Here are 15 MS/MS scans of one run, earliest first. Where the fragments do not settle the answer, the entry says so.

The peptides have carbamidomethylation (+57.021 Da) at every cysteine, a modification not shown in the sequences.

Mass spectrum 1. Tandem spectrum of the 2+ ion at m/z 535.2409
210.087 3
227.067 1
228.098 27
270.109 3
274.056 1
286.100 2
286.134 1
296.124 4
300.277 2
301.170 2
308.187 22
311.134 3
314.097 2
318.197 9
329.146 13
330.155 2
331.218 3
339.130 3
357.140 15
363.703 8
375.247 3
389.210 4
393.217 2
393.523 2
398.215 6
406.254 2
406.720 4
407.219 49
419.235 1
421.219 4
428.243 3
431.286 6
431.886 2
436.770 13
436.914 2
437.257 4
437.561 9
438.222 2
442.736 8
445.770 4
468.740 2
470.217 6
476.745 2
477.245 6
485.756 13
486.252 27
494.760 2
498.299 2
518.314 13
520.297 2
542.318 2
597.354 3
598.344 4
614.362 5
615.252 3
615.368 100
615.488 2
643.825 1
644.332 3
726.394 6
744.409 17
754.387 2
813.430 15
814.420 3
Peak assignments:
* 318.197 = y2 +HR(+6.02)
* 431.286 = y3 +L
* 518.314 = y4 +S
* 615.368 = y5 +P
* 308.187 = y5²⁺
* 744.409 = y6 +E
* 301.170 = y2-NH3
* 597.354 = y5-H2O
* 598.344 = y5-NH3
* 726.394 = y6-H2O
* 363.703 = y6-H2O²⁺
* 813.430 = y7-H3PO4
* 407.219 = y7-H3PO4²⁺
* 442.736 = y8-H3PO4²⁺
* 228.098 = b3-H3PO4
* 357.140 = b4-H3PO4
* 486.252 = precursor-H3PO4²⁺
Assignment: SAS(+79.97)EPSLHR(+6.02) 0.99
Formula: C34[13C]6H67N14O18P
Share of listed intensity explained: 67%
Bond coverage: 5 of 8
Observed mass: 1068.467 Da
Residues whose order the peaks leave open: S1-S3, H8-R9

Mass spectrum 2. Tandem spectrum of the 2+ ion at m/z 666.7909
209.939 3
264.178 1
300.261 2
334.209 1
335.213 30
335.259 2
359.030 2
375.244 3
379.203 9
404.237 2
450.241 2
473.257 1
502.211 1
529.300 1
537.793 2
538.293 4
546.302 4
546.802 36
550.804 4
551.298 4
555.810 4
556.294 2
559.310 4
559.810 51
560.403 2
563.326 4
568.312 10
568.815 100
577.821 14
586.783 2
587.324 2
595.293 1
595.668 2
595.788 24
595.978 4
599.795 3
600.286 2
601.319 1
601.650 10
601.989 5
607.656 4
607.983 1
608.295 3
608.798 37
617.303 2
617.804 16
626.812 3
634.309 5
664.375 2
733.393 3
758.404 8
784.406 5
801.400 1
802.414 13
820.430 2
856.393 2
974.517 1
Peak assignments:
* 335.213 = y3 +PGR(+6.02)
* 502.211 = y4 +S(+79.97)
* 264.178 = b2 +R(+6.02)T
* 379.203 = b3 +D
* 450.241 = b4 +A
* 563.326 = b5 +L
* 664.375 = b6 +T
* 404.237 = y4-H3PO4
* 856.393 = y8-H3PO4
* 546.302 = b5-NH3
* 733.393 = b7-H3PO4
* 617.804 = precursor-H3PO4²⁺
Assignment: R(+6.02)TDALTS(+79.97)S(+79.97)PGR(+6.02) 0.95
Formula: C34[13C]12H83N17O24P2
Share of listed intensity explained: 16%
Bond coverage: 7 of 10
From protein: DNA replication licensing factor MCM2 (MCM2, P49736)
Position in protein: 34-44
Observed mass: 1331.567 Da
Residues whose order the peaks leave open: R1-T2, P9-R11

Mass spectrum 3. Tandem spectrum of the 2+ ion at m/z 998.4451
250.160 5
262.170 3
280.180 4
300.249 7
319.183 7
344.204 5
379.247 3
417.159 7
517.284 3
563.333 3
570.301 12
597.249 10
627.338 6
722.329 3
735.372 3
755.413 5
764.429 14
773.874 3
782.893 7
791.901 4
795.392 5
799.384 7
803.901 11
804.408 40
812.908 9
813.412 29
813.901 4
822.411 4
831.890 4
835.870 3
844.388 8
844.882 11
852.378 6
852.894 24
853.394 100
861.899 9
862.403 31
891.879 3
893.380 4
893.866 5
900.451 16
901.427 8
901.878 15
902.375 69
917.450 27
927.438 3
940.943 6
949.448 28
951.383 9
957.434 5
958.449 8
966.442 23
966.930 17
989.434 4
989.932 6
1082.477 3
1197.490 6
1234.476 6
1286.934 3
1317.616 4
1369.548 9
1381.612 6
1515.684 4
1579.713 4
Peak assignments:
* 280.180 = y2 +EK(+4.03)
* 379.247 = y3 +V
* 627.338 = y5 +TM(+15.99)
* 799.384 = y7 +GD
* 1381.612 = y12
* 1579.713 = y14 +PT
* 250.160 = b2 +SR(+6.02)
* 417.159 = b3 +S(+79.97)
* 1082.477 = b9
* 1197.490 = b10 +D
* 1369.548 = b12 +GD
* 262.170 = y2-H2O
* 563.333 = y5-CH4SO
* 1317.616 = y12-CH4SO
* 319.183 = b3-H3PO4
* 517.284 = b5-H3PO4
* 597.249 = b5-H2O
* 949.448 = precursor-H3PO4²⁺
* 966.442 = precursor-CH4SO²⁺
* 989.434 = precursor-H2O²⁺
* 989.932 = precursor-NH3²⁺
Assignment: SR(+6.02)S(+79.97)PTPQNQDGDTM(+15.99)VEK(+4.03) 0.75
Observed mass: 1994.876 Da

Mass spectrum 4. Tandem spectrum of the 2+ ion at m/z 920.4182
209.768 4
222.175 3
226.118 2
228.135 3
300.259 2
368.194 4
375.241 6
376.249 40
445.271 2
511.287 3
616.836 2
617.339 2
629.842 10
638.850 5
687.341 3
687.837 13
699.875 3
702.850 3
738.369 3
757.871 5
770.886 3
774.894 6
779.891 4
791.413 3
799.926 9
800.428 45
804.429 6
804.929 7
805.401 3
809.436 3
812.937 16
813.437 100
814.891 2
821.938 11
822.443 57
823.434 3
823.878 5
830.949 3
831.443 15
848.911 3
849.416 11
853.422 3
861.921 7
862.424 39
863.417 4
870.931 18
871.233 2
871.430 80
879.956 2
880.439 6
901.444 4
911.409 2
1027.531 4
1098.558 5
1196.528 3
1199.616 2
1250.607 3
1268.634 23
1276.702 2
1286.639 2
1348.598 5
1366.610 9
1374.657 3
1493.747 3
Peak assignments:
* 222.175 = y2 +AK(+4.03)
* 376.249 = y4 +PG
* 1374.657 = y13
* 687.837 = y13²⁺
* 228.135 = b2 +LN
* 445.271 = y5-H3PO4
* 638.850 = y13-H3PO4²⁺
* 757.871 = y15-H3PO4²⁺
* 814.891 = y16-H3PO4²⁺
* 368.194 = b4-H3PO4
* 849.416 = b8-H2O
* 1027.531 = b10-H3PO4
* 1098.558 = b11-H3PO4
* 1199.616 = b12-H3PO4
* 1366.610 = b13-H3PO4
* 871.430 = precursor-H3PO4²⁺
* 911.409 = precursor-H2O²⁺
* 226.118 = PGA internal
Assignment: LNAS(+79.97)PAAR(+6.02)EEATS(+79.97)PGAK(+4.03) 0.98
Formula: C63[13C]6H114[2H]4N22O32P2
Share of listed intensity explained: 29%
Bond coverage: 4 of 16
From protein: Transcription factor 20 (TCF20, Q9UGU0)
Position in protein: 571-587
Observed mass: 1838.822 Da
Residues whose order the peaks leave open: L1-N2, A3-S4, P5-S13, P14-G15, A16-K17

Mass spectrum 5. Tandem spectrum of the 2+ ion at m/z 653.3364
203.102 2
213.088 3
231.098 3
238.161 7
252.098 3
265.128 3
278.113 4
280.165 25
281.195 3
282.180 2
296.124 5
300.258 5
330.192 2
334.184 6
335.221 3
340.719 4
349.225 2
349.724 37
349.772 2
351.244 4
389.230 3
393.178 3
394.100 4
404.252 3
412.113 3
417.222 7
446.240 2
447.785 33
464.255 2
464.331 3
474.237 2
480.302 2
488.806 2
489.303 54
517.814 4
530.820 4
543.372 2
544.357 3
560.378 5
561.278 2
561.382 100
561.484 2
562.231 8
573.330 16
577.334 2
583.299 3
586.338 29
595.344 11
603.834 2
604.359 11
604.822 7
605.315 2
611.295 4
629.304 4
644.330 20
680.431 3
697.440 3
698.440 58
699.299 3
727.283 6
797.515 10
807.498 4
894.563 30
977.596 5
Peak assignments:
* 238.161 = y2 +GR(+6.02)
* 351.244 = y3 +L
* 464.331 = y4 +L
* 561.382 = y5 +P
* 281.195 = y5²⁺
* 698.440 = y6 +H
* 349.724 = y6²⁺
* 797.515 = y7 +V
* 894.563 = y8 +P
* 447.785 = y8²⁺
* 231.098 = b2 +ET
* 412.113 = b3 +T(+79.97)
* 544.357 = y5-NH3
* 977.596 = y9-H3PO4
* 489.303 = y9-H3PO4²⁺
* 213.088 = b2-H2O
* 394.100 = b3-H2O
* 727.283 = b6-H2O
* 203.102 = a2
* 644.330 = precursor-H2O²⁺
Assignment: ETT(+79.97)PVHPLLGR(+6.02) 0.99
Formula: C48[13C]6H91N16O19P
Share of listed intensity explained: 63%
Bond coverage: 8 of 10
From protein: Zinc finger protein 202 (ZNF202, O95125)
Position in protein: 385-395
Observed mass: 1304.658 Da
Residues whose order the peaks leave open: E1-T2, G10-R11

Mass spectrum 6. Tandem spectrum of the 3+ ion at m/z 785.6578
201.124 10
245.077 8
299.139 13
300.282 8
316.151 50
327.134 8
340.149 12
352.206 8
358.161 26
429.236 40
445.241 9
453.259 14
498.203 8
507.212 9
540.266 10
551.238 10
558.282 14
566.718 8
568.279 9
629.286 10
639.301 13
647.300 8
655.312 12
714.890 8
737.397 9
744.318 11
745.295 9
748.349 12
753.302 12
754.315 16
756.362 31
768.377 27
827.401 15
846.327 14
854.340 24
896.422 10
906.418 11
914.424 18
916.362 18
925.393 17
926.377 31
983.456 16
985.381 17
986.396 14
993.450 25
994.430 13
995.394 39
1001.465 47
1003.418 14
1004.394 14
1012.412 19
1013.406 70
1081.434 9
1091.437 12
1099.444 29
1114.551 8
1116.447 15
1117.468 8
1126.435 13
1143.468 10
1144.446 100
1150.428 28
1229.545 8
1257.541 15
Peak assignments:
* 846.327 = y8
* 1004.394 = y10 +SA
* 1091.437 = y11 +S
* 629.286 = b5
* 744.318 = b6 +D
* 916.362 = b8 +GD
* 1150.428 = b10 +SM(+15.99)
* 201.124 = y2-NH3
* 445.241 = y5-H3PO4
* 647.300 = y7-H3PO4
* 748.349 = y8-H3PO4
* 906.418 = y10-H3PO4
* 986.396 = y10-H2O
* 993.450 = y11-H3PO4
* 854.340 = y17-H2O²⁺
* 985.381 = b9-H2O
* 566.718 = b10-H2O²⁺
* 340.149 = DIE-H2O internal
* 358.161 = DIE internal
Assignment: RDDIEDGDSM(+15.99)ISSATSDT(+79.97)GSAK selected as M+1 0.40 or RDDIEDGDSM(+15.99)ISSATSDTGS(+79.97)AK selected as M+1 0.35 or RDDIEDGDSM(+15.99)ISSATS(+79.97)DTGSAK selected as M+1 0.10
From protein: Protein polybromo-1 (PBRM1, Q86U86)
Position in protein: 490-511
Observed mass: 2353.952 Da (M+1 peak)

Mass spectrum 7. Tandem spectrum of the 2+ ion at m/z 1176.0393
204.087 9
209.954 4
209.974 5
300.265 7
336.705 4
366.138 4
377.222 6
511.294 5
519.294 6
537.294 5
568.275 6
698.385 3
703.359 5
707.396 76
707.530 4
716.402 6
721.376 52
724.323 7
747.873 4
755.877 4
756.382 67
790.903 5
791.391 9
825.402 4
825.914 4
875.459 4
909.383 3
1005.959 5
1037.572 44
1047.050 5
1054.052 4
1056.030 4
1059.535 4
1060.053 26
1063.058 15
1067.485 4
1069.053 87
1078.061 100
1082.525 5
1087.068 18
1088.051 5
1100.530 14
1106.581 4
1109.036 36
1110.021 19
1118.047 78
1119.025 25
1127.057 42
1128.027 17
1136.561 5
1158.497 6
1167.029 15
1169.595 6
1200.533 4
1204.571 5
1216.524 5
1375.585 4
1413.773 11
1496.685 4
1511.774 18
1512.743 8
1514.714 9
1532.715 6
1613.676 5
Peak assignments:
* 537.294 = y4
* 721.376 = y6 +PS
* 1037.572 = y9 +PGR(+6.02)
* 1204.571 = y10 +S(+79.97)
* 756.382 = y13²⁺ +PPL
* 703.359 = y6-H2O
* 1413.773 = y13-H3PO4
* 707.396 = y13-H3PO4²⁺
* 747.873 = y13-NH3²⁺
* 568.275 = b6-H2O
* 1216.524 = b12-H3PO4
* 1532.715 = b15-H3PO4
* 1613.676 = b15-NH3
* 1127.057 = precursor-H3PO4²⁺
* 1167.029 = precursor-H2O²⁺
Assignment: ELAGNTSS(+79.97)PPLS(+79.97)PGR(+6.02)PSPMQR(+6.02) 0.85
Formula: C79[13C]12H153N29O37P2S
Share of listed intensity explained: 35%
Bond coverage: 5 of 20
From protein: BCL11 transcription factor A (BCL11A, Q9H165)
Position in protein: 321-341
Observed mass: 2350.064 Da
Residues whose order the peaks leave open: E1-S8, P9-L11, P13-R15, P16-S17, P18-R21

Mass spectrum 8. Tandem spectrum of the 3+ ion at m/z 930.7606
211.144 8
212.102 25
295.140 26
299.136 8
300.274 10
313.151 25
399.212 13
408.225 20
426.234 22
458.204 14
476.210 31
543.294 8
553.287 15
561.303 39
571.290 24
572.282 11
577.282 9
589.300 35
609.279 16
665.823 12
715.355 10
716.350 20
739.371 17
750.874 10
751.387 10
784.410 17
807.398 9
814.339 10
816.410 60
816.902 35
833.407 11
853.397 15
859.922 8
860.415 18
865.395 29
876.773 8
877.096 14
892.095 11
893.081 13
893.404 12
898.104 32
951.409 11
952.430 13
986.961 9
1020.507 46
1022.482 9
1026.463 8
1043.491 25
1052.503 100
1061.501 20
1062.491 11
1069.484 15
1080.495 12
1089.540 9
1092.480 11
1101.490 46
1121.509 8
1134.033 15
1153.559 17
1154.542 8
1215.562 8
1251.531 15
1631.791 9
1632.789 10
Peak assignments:
* 399.212 = y3 +M(+15.99)AR(+6.02)
* 814.339 = y6 +YAT(+79.97)
* 1251.531 = y11
* 865.395 = y17²⁺
* 952.430 = y19²⁺ +SS
* 1101.490 = y22²⁺ +PNS
* 211.144 = b2 +LP
* 426.234 = b4 +NT
* 589.300 = b5 +Y
* 1061.501 = b10
* 1215.562 = b12 +PG
* 553.287 = y5-H3PO4
* 716.350 = y6-H3PO4
* 1153.559 = y11-H3PO4
* 577.282 = y11-H3PO4²⁺
* 739.371 = y15-H3PO4²⁺
* 1631.791 = y17-H3PO4
* 816.410 = y17-H3PO4²⁺
* 859.922 = y18-H3PO4²⁺
* 1052.503 = y22-H3PO4²⁺
* 1092.480 = y22-H2O²⁺
* 1134.033 = y23-H3PO4²⁺
* 408.225 = b4-H2O
* 571.290 = b5-H2O
* 1043.491 = b10-H2O
* 561.303 = a5
* 898.104 = precursor-H3PO4³⁺
* 212.102 = PN internal
* 295.140 = PNT-H2O internal
* 299.136 = PNS internal
* 313.151 = PNT internal
* 1632.789 = y17-H3PO4 13C
Assignment: LPNTYPNSSSPGPGGLGGSVHYAT(+79.97)M(+15.99)AR(+6.02) 0.90
Formula: C110[13C]6H179N34O42PS
Share of listed intensity explained: 62%
Bond coverage: 9 of 26
From protein: Dedicator of cytokinesis protein 7 (DOCK7, Q96N67)
Position in protein: 855-881
Observed mass: 2789.260 Da
Residues whose order the peaks leave open: L1-P2, N3-T4, P6-S8, P11-G12, P13-L16, G17-H21, Y22-T24, M25-R27

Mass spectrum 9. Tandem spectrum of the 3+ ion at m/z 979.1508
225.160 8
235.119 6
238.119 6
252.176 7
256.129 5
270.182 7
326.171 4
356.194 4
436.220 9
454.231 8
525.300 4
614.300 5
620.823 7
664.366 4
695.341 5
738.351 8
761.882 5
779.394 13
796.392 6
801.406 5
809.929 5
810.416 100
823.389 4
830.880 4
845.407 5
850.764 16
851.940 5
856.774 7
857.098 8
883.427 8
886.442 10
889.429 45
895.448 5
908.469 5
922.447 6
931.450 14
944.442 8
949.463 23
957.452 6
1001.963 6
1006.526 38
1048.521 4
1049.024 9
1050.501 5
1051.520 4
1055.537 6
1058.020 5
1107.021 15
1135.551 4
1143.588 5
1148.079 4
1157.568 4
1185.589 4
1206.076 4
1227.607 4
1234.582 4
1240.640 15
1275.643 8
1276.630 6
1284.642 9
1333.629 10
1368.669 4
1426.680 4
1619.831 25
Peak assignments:
* 252.176 = y2 +AR(+6.02)
* 695.341 = y6
* 796.392 = y7 +T
* 1006.526 = y9 +PL
* 1143.588 = y10 +H
* 1240.640 = y11 +P
* 620.823 = y11²⁺
* 761.882 = y15²⁺
* 1619.831 = y16 +P
* 810.416 = y16²⁺
* 944.442 = y18²⁺ +ST(+79.97)
* 1001.963 = y19²⁺ +D
* 1107.021 = y21²⁺ +PL
* 1206.076 = y23²⁺ +PT
* 1234.582 = y24²⁺ +G
* 1333.629 = y26²⁺ +PT
* 889.429 = y26³⁺
* 922.447 = y27³⁺ +V
* 270.182 = b3 +VAV
* 525.300 = b6 +PTG
* 801.406 = y16-H2O²⁺
* 851.940 = y17-H3PO4²⁺
* 895.448 = y18-H3PO4²⁺
* 1185.589 = y24-H3PO4²⁺
* 1284.642 = y26-H3PO4²⁺
* 235.119 = PH internal
* 238.119 = PTG-H2O internal
* 256.129 = PTG internal
* 326.171 = PLD internal
* 454.231 = PTGPT internal
Assignment: VAVPTGPTPLDST(+79.97)PPGGAPHPLTGQEEAR(+6.02) 0.85 or VAVPTGPTPLDS(+79.97)TPPGGAPHPLTGQEEAR(+6.02) 0.10
Formula: C118[13C]6H198N35O45P
Share of listed intensity explained: 62%
Bond coverage: 15 of 28
From protein: Ubiquitin carboxyl-terminal hydrolase 19 (USP19, O94966)
Position in protein: 395-423
Observed mass: 2934.431 Da
Residues whose order the peaks leave open: V1-A2, P4-T5, P7-T8, P9-L10, S12-T13, P15-A18, P21-L22, G24-E27, A28-R29

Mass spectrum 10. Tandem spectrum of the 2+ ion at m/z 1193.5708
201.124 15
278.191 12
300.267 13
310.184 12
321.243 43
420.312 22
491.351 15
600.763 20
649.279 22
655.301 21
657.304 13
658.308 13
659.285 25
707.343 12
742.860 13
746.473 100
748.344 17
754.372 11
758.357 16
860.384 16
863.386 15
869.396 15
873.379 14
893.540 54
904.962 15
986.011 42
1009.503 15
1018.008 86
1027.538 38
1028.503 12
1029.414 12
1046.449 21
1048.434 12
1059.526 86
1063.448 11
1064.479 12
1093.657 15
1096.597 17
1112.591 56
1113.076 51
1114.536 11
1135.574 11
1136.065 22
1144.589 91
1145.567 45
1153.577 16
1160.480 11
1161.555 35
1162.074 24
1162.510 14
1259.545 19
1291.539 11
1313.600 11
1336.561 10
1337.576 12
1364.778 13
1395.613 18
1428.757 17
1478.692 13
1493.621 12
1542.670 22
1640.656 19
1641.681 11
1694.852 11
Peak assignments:
* 321.243 = y3 +GLK(+4.03)
* 420.312 = y4 +V
* 491.351 = y5 +A
* 746.473 = y8 +PSA
* 893.540 = y9 +F
* 1093.657 = y11 +SI
* 1428.757 = y14 +SM(+15.99)T
* 904.962 = y17²⁺ +NHE
* 1018.008 = y19²⁺ +PE
* 1640.656 = b14
* 1364.778 = y14-CH4SO
* 986.011 = y19-CH4SO²⁺
* 1009.503 = y19-NH3²⁺
* 1059.526 = y20-H3PO4²⁺
* 860.384 = b8-H3PO4
* 1395.613 = b13-H3PO4
* 1144.589 = precursor-H3PO4²⁺
* 201.124 = SI internal
Assignment: AVT(+79.97)PENHESM(+15.99)TSIFPSAAVGLK(+4.03) 0.99
Formula: C100H157[2H]4N26O37PS
Share of listed intensity explained: 45%
Bond coverage: 9 of 21
From protein: NEDD4-binding protein 2 (N4BP2, Q86UW6)
Position in protein: 1208-1229
Observed mass: 2385.127 Da
Residues whose order the peaks leave open: A1-T3, P4-E5, N6-E8, S9-T11, S12-I13, P15-A17, G20-K22

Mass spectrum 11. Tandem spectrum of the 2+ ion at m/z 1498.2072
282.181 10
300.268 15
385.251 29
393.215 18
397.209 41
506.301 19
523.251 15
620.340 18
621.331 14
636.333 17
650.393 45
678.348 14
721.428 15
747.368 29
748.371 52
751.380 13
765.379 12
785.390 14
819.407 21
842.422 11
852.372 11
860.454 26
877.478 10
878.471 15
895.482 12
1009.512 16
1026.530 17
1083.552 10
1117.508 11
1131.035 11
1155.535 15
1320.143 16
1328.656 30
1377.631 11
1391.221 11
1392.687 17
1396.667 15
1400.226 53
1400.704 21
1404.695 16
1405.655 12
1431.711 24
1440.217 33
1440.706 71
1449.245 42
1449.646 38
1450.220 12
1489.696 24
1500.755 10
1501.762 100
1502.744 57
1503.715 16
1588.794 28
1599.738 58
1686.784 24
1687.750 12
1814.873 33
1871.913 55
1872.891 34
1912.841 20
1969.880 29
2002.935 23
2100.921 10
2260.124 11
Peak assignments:
* 385.251 = y3 +PHK(+4.03)
* 748.371 = y6 +PVS(+79.97)
* 819.407 = y7 +A
* 1405.655 = y12
* 1599.738 = y14 +PP
* 1686.784 = y15 +S
* 1912.841 = y17 +PE
* 1969.880 = y18 +G
* 2100.921 = y19 +M
* 1377.631 = y26²⁺
* 895.482 = b9
* 1026.530 = b10 +M
* 1083.552 = b11 +G
* 1396.667 = b14 +PES
* 650.393 = y6-H3PO4
* 721.428 = y7-H3PO4
* 1404.695 = y13-H3PO4
* 1501.762 = y14-H3PO4
* 751.380 = y14-H3PO4²⁺
* 1588.794 = y15-H3PO4
* 1814.873 = y17-H3PO4
* 1871.913 = y18-H3PO4
* 2002.935 = y19-H3PO4
* 2260.124 = y22-H3PO4
* 1328.656 = y26-H3PO4²⁺
* 393.215 = b4-NH3
* 506.301 = b5-NH3
* 620.340 = b6-H2O
* 621.331 = b6-NH3
* 678.348 = b7-NH3
* 765.379 = b8-NH3
* 877.478 = b9-H2O
* 878.471 = b9-NH3
* 1009.512 = b10-NH3
* 1449.245 = precursor-H3PO4²⁺
* 1489.696 = precursor-NH3²⁺
* 282.181 = LPA internal
* 397.209 = PALD internal
* 523.251 = PPAQE internal
Assignment: QLPALDGSLMGPESPPAQEEEAPVS(+79.97)PHK(+4.03) 0.90
Formula: C126H196[2H]4N33O47PS
Share of listed intensity explained: 62%
Bond coverage: 10 of 27
From protein: Protein KRI1 homolog (KRI1, Q8N9T8)
Position in protein: 615-642
Observed mass: 2994.400 Da
Residues whose order the peaks leave open: Q1-L2, P3-L9, P12-E13, A17-E21, P23-S25, P26-K28

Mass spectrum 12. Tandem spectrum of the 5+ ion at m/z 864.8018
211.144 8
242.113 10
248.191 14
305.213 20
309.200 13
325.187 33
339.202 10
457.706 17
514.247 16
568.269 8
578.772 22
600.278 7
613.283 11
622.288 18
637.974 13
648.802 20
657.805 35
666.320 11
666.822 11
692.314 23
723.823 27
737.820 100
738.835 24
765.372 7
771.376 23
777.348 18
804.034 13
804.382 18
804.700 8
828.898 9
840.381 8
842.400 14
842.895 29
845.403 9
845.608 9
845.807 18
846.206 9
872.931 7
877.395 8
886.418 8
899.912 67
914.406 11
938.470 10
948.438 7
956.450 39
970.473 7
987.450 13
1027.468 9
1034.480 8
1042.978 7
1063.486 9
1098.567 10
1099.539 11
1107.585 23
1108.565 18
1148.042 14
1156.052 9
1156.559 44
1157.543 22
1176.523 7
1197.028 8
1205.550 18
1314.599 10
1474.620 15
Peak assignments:
* 248.191 = y2 +PK(+4.03)
* 777.348 = b7
* 914.406 = b8 +H
* 457.706 = b8²⁺
* 514.247 = b9²⁺ +L
* 578.772 = b10²⁺ +E
* 622.288 = b11²⁺ +S
* 1314.599 = b12 +A
* 657.805 = b12²⁺
* 1474.620 = b13 +C
* 737.820 = b13²⁺
* 842.895 = b15²⁺ +PL
* 899.912 = b16²⁺ +N
* 600.278 = b16³⁺
* 956.450 = b17²⁺ +L
* 637.974 = b17³⁺
* 872.931 = y15-H3PO4²⁺
* 1156.052 = y20-H3PO4²⁺
* 613.283 = b11-H2O²⁺
* 648.802 = b12-H2O²⁺
* 211.144 = PL internal
* 325.187 = PLN internal
* 339.202 = PLQ internal
Assignment: DR(+6.02)EGPTDHLESACPLNLPLQNNHTAADMYLS(+79.97)PVR(+6.02)S(+79.97)PK(+4.03) 0.65 or DR(+6.02)EGPTDHLESACPLNLPLQNNHTAADMY(+79.97)LSPVR(+6.02)S(+79.97)PK(+4.03) 0.10 or DR(+6.02)EGPTDHLESACPLNLPLQNNHT(+79.97)AADMYLSPVR(+6.02)S(+79.97)PK(+4.03) 0.10
Observed mass: 4318.973 Da

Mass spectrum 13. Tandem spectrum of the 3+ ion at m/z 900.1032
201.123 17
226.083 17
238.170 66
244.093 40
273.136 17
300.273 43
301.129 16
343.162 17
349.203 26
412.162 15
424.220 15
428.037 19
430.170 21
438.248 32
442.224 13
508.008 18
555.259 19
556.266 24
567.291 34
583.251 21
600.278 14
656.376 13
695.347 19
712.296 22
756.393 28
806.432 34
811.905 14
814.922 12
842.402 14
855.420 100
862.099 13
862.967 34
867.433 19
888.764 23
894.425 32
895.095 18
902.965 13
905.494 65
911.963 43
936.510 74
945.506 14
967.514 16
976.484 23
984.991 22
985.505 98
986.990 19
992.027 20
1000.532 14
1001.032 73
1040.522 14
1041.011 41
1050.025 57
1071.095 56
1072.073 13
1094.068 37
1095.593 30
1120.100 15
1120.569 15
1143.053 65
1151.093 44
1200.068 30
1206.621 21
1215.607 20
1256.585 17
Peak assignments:
* 238.170 = y2 +SK(+4.03)
* 438.248 = y4 +AE
* 567.291 = y5 +E
* 695.347 = y6 +Q
* 905.494 = y8 +PL
* 811.905 = y14²⁺
* 855.420 = y15²⁺ +S
* 911.963 = y16²⁺ +I
* 985.505 = y17²⁺ +F
* 1050.025 = y18²⁺ +E
* 1143.053 = y19²⁺ +W
* 1200.068 = y20²⁺ +N
* 600.278 = b5
* 349.203 = y3-H2O
* 806.432 = y15-H3PO4²⁺
* 862.967 = y16-H3PO4²⁺
* 902.965 = y16-H2O²⁺
* 936.510 = y17-H3PO4²⁺
* 976.484 = y17-H2O²⁺
* 1001.032 = y18-H3PO4²⁺
* 1041.011 = y18-H2O²⁺
* 1094.068 = y19-H3PO4²⁺
* 1151.093 = y20-H3PO4²⁺
* 1215.607 = y21-H3PO4²⁺
* 583.251 = b5-NH3
* 712.296 = b6-NH3
* 867.433 = precursor-H3PO4³⁺
* 894.425 = precursor-NH3³⁺
* 201.123 = IS internal
* 226.083 = EN-H2O internal
* 244.093 = EN internal
* 273.136 = NW-CO internal
* 301.129 = NW internal
* 412.162 = ENW-H2O internal
* 430.170 = ENW internal
Assignment: GIENWEFISSTTVR(+6.02)S(+79.97)PLQEAESK(+4.03) 0.65 or GIENWEFISS(+79.97)TTVR(+6.02)SPLQEAESK(+4.03) 0.15 or GIENWEFISSTT(+79.97)VR(+6.02)SPLQEAESK(+4.03) 0.10 or GIENWEFISST(+79.97)TVR(+6.02)SPLQEAESK(+4.03) 0.05
From protein: Centrosome-associated protein ALMS1 (ALMS1, Q8TCU4)
Position in protein: 2347-2369
Observed mass: 2697.288 Da

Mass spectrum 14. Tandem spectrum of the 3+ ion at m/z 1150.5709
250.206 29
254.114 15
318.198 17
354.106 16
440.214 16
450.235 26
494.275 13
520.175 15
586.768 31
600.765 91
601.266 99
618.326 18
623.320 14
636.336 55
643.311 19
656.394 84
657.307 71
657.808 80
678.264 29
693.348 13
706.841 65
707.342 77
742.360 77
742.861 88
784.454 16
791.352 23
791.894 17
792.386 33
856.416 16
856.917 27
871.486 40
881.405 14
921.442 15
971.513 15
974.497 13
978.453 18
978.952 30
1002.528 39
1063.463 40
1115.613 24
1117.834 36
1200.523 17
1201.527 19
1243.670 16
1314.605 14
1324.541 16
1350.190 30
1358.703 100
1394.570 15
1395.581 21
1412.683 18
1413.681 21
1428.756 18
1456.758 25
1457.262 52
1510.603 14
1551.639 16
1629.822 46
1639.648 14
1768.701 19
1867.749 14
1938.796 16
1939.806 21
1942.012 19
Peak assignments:
* 318.198 = y2 +HR(+6.02)
* 656.394 = y5 +PQL
* 784.454 = y6 +Q
* 871.486 = y7 +S
* 1002.528 = y8 +M
* 1115.613 = y9 +L
* 1243.670 = y10 +Q
* 1428.756 = y12 +GQ
* 1629.822 = y14 +SN
* 1942.012 = y17 +AQI
* 971.513 = y17²⁺
* 1358.703 = y24²⁺
* 1456.758 = y26²⁺ +PV
* 354.106 = b3 +SVS(+79.97)
* 1350.190 = y24-NH3²⁺
* 440.214 = b5-H3PO4
* 520.175 = b5-H2O
* 636.336 = b7-H3PO4
* 1457.262 = y26²⁺ 13C
Assignment: SVS(+79.97)PSPVPLSSNYIAQISNGQQLMSQPQLHR(+6.02) 0.55 or S(+79.97)VSPSPVPLSSNYIAQISNGQQLMSQPQLHR(+6.02) 0.25 or SVSPS(+79.97)PVPLSSNYIAQISNGQQLMSQPQLHR(+6.02) 0.10
From protein: Kinesin-like protein KIF23 (KIF23, Q02241)
Position in protein: 682-712
Observed mass: 3448.691 Da

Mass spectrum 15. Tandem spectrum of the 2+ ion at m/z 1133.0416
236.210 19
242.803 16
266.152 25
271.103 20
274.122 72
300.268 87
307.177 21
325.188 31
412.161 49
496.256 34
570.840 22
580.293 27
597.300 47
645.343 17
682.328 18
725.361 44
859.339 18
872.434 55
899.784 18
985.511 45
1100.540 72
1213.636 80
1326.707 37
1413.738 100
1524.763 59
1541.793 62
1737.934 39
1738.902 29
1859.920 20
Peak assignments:
* 496.256 = y4
* 597.300 = y5 +T
* 725.361 = y6 +Q
* 872.434 = y7 +F
* 985.511 = y8 +L
* 1100.540 = y9 +D
* 1213.636 = y10 +L
* 1326.707 = y11 +L
* 1413.738 = y12 +S
* 1541.793 = y13 +Q
* 1737.934 = y15 +PV
* 274.122 = b2 +IC
* 1524.763 = y13-NH3
* 325.188 = PVQ internal
Assignment: ICSS(+79.97)PVQSLLDLFQTSEEK(+4.03) 0.75 or ICS(+79.97)SPVQSLLDLFQTSEEK(+4.03) 0.25
From protein: Protein DBF4 homolog A (DBF4, Q9UBU7)
Position in protein: 610-628
Observed mass: 2264.069 Da

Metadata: Source species: Homo sapiens. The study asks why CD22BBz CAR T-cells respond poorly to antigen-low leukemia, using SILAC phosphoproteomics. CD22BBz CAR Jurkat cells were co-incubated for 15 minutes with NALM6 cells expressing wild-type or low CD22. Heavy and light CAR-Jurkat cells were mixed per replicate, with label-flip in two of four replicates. Proteins were subjected to digestion with trypsin. Spectra from Q Exactive HF-X, fragmentation method HCD.